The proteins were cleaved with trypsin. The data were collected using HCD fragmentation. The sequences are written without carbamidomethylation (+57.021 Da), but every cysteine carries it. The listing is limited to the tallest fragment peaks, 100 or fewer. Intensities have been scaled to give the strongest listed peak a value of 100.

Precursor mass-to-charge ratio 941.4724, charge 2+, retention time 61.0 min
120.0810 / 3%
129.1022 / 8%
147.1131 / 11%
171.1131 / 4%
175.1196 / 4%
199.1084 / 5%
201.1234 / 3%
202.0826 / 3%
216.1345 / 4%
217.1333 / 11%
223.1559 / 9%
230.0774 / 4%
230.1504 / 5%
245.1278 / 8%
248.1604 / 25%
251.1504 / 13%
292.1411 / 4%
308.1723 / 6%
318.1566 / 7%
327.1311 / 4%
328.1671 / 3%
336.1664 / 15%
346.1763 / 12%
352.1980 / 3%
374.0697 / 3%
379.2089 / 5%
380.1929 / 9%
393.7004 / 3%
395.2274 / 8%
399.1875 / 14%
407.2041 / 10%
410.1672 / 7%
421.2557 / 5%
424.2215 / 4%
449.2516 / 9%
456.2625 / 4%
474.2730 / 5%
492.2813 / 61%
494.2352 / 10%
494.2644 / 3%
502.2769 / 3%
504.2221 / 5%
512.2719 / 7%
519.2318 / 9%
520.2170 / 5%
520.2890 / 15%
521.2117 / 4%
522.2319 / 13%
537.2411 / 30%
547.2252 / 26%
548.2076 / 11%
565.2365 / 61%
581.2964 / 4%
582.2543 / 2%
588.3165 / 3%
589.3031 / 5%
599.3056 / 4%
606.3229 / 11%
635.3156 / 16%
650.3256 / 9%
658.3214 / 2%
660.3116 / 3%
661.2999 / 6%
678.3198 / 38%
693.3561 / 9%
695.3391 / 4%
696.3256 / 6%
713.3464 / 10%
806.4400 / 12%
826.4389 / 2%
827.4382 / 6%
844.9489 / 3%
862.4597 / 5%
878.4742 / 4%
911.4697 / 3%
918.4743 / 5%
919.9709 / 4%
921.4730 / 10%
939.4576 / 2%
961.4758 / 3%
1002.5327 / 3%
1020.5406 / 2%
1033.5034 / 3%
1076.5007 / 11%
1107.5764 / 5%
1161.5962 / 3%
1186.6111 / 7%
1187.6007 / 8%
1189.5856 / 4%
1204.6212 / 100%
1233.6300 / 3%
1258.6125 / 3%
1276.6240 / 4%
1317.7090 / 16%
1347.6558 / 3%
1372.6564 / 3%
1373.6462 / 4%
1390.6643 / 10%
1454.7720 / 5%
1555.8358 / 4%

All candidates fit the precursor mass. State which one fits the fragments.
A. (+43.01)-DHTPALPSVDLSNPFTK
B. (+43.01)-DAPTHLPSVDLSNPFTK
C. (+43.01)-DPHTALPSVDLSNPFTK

B, namely (+43.01)-DAPTHLPSVDLSNPFTK.

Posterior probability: 99%
Identified fragments:
F immonium	120.0810
y1-H2O	129.1022
y1	147.1131
int PT-CO	171.1131
int PT	199.1084
int LS	201.1234
a2	202.0826
int PF-CO	217.1333
int HL-CO	223.1559
b2	230.0774
y2-H2O	230.1504
int PF	245.1278
y2	248.1604
int HL	251.1504
int PTH-H2O	318.1566
b3	327.1311
int PFT-H2O	328.1671
int PTH	336.1664
int PFT	346.1763
int THL	352.1980
y3	395.2274
int PSVD	399.1875
int APTH	407.2041
b4-H2O	410.1672
int PTHL	449.2516
y4-H2O	474.2730
y4	492.2813
int PSVDL	512.2719
a5	537.2411
b5-H2O	547.2252
b5	565.2365
y5-H2O	588.3165
y5-NH3	589.3031
int PSVDLS	599.3056
y5	606.3229
a6	650.3256
b6-H2O	660.3116
b6	678.3198
y6	693.3561
y7	806.4400
y16++	862.4597
y8	921.4730
b9	961.4758
y9-H2O	1002.5327
y9	1020.5406
b10	1076.5007
y10	1107.5764
a11	1161.5962
y11-H2O	1186.6111
y11-NH3	1187.6007
b11	1189.5856
y11	1204.6212
b12-H2O	1258.6125
b12	1276.6240
y12	1317.7090
b13-H2O	1372.6564
b13-NH3	1373.6462
b13	1390.6643
y13	1454.7720
y14	1555.8358